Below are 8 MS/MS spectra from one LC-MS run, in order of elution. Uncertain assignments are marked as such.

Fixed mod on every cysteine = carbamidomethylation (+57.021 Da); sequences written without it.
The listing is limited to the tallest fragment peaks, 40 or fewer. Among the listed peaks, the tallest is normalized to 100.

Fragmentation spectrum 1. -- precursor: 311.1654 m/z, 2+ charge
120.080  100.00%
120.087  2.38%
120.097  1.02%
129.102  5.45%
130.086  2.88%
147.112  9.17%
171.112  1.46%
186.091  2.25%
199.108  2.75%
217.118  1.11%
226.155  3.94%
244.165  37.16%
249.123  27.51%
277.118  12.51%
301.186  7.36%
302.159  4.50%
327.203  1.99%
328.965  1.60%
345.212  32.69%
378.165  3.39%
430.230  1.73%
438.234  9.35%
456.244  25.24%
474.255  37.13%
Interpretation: no peptide assigned

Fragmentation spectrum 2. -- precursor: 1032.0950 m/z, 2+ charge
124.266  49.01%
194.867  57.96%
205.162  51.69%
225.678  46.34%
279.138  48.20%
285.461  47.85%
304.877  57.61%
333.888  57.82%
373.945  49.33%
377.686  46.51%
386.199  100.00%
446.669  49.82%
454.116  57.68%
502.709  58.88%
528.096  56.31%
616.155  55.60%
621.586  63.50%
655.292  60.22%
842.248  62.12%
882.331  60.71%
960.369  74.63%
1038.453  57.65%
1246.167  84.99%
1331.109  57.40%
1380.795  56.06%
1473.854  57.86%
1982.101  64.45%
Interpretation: no confident match

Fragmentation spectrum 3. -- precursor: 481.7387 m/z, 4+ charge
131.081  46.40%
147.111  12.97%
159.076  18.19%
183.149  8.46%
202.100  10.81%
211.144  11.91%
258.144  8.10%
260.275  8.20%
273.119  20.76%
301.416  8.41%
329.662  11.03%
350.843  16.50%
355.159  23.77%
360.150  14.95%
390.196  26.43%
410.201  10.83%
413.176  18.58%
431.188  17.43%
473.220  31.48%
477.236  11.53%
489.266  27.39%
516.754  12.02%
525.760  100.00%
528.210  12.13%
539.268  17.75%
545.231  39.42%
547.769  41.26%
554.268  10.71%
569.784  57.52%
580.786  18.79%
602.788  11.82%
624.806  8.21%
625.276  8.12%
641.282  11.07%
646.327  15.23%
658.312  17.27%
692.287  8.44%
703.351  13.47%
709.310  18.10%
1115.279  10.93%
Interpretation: unassigned

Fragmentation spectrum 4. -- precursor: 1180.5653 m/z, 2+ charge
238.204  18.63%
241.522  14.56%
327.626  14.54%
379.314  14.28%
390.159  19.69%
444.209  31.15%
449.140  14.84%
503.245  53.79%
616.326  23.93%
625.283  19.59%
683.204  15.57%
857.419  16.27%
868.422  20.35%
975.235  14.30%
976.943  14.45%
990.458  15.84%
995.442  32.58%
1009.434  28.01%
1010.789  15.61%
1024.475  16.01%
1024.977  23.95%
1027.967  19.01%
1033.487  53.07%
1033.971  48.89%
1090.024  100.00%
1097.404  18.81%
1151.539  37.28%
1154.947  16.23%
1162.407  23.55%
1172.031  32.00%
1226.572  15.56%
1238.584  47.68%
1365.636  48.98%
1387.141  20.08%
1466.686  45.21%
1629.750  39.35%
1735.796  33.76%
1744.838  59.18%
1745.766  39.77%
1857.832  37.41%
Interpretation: no peptide assigned

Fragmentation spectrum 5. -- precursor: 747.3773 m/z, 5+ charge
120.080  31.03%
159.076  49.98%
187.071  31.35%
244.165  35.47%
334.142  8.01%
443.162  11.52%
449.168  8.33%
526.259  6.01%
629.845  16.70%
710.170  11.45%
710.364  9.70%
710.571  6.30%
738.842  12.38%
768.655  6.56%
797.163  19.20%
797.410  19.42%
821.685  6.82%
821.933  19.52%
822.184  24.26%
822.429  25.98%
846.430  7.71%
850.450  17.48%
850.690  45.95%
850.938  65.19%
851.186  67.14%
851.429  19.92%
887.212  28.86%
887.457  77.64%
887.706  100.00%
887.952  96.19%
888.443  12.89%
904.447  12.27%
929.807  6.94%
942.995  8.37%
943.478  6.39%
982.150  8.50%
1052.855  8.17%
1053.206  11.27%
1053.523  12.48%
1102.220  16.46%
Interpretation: none found

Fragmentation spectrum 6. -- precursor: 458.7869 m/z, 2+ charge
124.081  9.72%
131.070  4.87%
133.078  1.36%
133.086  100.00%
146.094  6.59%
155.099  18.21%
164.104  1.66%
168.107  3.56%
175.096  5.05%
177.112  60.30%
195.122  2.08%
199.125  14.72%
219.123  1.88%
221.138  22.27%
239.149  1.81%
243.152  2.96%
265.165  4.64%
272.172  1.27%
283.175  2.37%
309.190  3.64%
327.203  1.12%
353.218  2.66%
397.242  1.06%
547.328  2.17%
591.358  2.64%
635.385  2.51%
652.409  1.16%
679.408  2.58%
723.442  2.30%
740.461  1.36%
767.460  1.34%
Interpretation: unassigned

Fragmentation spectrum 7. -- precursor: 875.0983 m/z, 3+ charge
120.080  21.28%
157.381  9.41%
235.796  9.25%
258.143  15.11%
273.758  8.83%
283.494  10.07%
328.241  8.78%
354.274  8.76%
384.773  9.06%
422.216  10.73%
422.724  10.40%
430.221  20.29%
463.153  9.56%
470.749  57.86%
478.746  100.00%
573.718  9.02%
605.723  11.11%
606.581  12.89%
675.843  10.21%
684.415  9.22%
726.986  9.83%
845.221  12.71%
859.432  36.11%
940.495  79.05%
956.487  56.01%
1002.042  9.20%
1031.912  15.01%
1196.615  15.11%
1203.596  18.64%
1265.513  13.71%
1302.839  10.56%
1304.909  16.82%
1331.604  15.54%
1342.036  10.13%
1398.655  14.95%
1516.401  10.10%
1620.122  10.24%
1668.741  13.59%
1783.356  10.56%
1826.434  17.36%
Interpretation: unassigned

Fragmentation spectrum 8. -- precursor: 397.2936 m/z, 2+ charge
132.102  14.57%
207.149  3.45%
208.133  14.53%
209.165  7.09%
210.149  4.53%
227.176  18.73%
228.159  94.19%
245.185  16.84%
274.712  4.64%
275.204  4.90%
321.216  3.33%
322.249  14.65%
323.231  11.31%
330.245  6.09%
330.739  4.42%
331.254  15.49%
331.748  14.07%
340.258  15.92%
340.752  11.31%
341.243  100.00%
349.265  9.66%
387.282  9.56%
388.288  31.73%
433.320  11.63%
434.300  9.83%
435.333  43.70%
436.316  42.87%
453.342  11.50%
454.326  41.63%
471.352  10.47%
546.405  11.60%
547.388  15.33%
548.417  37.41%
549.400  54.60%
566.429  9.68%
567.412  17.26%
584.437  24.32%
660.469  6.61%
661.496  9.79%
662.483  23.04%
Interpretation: unknown

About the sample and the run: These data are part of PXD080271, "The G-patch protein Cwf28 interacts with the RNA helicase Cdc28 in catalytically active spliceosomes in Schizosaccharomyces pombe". Species of origin: Schizosaccharomyces pombe. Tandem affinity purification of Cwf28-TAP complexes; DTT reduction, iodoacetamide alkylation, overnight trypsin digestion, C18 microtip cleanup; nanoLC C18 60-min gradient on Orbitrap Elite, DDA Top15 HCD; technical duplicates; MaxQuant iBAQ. Conditions of this sample: strain: h- cwf28-TAP::KanMX4; genotype: Cwf28 C-terminally TAP-tagged; material: tandem affinity purification eluate from cells; treatment: bait: Cwf28-TAP; medium: YE + 5S, 32 °C; extract: tandem affinity purification, tryptic digest. Protease used: trypsin. Acquired on LTQ Orbitrap Elite with HCD.